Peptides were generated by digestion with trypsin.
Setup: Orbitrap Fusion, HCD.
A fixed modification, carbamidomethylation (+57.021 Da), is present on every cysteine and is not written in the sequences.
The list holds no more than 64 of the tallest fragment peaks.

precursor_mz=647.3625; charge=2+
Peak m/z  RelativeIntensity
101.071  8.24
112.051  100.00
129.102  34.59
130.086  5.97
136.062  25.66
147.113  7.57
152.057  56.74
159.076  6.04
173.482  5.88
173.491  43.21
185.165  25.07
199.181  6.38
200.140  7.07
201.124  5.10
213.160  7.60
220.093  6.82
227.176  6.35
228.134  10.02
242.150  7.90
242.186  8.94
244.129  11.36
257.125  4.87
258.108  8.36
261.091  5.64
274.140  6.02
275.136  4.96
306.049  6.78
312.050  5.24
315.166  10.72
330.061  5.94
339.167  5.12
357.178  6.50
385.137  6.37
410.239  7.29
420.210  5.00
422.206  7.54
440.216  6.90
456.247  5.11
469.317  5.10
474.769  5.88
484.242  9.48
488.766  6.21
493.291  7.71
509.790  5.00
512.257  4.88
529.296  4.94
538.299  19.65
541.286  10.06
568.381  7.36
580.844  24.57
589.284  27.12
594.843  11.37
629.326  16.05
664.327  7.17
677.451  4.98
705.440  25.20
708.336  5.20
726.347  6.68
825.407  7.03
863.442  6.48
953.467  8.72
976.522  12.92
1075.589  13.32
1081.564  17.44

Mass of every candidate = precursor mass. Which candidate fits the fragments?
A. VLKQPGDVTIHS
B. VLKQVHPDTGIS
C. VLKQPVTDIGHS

Candidate B. Counting the matched b and y ions gives 7 for A, 14 for B and 7 for C.

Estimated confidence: 0.99
Marked peaks: 101.071 = imm(Q); 185.165 = a2+; 201.124 = y2-H2O+; 213.160 = b2+; 469.317 = b4+; 484.242 = internal PDTGI; 493.291 = internal KQVH; 509.790 = b9++; 529.296 = b10-H2O++; 538.299 = b10++; 541.286 = y10++; 568.381 = b5+; 589.284 = y6+; 594.843 = b11++; 677.451 = a6+; 705.440 = b6+; 708.336 = y7-H2O+; 726.347 = y7+; 825.407 = y8+; 953.467 = y9+; 1075.589 = b10+; 1081.564 = y10+